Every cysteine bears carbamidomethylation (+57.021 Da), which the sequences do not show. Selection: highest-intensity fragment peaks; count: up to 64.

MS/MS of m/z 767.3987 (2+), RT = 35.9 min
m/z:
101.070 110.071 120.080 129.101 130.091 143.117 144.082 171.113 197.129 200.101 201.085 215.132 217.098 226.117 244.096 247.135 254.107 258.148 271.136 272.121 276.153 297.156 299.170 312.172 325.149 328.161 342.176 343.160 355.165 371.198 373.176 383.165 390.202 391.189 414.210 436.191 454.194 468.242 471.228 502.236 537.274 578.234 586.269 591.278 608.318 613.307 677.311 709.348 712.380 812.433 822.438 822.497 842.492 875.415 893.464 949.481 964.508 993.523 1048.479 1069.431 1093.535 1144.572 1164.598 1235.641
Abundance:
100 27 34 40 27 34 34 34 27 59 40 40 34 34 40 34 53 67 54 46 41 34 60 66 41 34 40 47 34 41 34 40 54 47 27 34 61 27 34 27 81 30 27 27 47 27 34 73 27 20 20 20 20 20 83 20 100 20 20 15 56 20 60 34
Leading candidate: VAQAAEAALTAFNEK
Confidence: 0.99
Bond coverage: 11 of 14
Protein: Alpha-2-HS-glycoprotein (AHSG, P80191)
Residues: 157-171
Precursor neutral mass: 1532.783 Da
Stretches of unproven order: V1-A2, T10-A11, E14-K15
What each peak is:
- y2, 276.153
- y3, 390.202
- y4, 537.274
- y6, 709.348
- y7, 822.438
- y8, 893.464
- y9, 964.508
- y10, 1093.535
- y11, 1164.598
- y12, 1235.641
- b2, 171.113
- b3, 299.170
- y1-18, 129.101
- y2-18, 258.148
- y3-17, 373.176
- y5-17, 591.278
- a2, 143.117
- internal AQAA, 342.176
- internal AAEA, 343.160
- imm. Q, 101.070
- imm. F, 120.080

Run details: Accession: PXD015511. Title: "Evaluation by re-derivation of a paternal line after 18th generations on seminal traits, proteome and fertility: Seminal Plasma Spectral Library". Sample: Oryctolagus cuniculus. Pooled seminal plasma was resolved by 1D SDS-PAGE into 5 slices, in-gel trypsin digested, and analysed by nano-LC (C18, 30 min gradient) on a TripleTOF 5600 in data-dependent acquisition for a spectral library. Conditions of this sample: strain: paternal line R; material: seminal plasma; extract: 1D SDS-PAGE gel slices, in-gel trypsin digest. Enzyme used for proteolysis: trypsin. The data come from TripleTOF 5600.